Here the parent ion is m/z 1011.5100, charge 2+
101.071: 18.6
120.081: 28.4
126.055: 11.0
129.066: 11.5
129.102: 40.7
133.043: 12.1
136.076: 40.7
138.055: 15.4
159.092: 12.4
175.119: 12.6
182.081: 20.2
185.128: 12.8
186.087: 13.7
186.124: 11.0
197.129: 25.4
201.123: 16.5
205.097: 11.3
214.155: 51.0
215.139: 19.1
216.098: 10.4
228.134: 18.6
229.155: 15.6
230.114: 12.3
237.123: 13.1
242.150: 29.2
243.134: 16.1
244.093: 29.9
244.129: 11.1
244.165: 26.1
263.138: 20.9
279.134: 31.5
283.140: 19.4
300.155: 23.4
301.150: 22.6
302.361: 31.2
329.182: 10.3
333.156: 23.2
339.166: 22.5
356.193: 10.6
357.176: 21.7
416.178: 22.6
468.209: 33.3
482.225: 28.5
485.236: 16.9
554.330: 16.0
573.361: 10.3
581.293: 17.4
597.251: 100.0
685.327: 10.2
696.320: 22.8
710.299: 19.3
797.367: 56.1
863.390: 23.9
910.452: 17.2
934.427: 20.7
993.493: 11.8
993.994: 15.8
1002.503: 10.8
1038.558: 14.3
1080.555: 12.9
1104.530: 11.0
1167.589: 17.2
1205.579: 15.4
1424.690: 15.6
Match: QINELEQSGLITVDGKDY - confident
Modifications: none; Share of listed intensity explained: 57%; Bond coverage: 12 of 17; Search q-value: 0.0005; Peptide ends: one end was not made by the enzyme; Residues the ladder does not order: Q1-I2, E6-Q7, G9-L10, G15-D17
Assignments: {"101.071": "a1", "136.076": "imm(Y)", "182.081": "y1", "186.124": "internal GK", "197.129": "internal IT-H2O", "201.123": "internal TV", "214.155": "a2", "215.139": "internal IT", "216.098": "internal QS", "228.134": "internal IN", "242.150": "b2", "243.134": "internal EL", "244.093": "internal NE", "244.129": "internal KD", "301.150": "internal DGK", "339.166": "b3-NH3", "356.193": "b3", "357.176": "internal INE", "416.178": "internal DGKD", "468.209": "b4-NH3", "482.225": "y4", "485.236": "b4", "581.293": "b5-NH3", "597.251": "y5", "696.320": "y6", "797.367": "y7", "910.452": "y8", "1002.503": "precursor-H2O++", "1080.555": "y10", "1167.589": "y11", "1424.690": "y13"}

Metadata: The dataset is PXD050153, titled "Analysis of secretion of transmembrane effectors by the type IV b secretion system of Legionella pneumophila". The sample material stems from Legionella pneumophila. Digestion: trypsin. These are HCD spectra acquired on Q Exactive.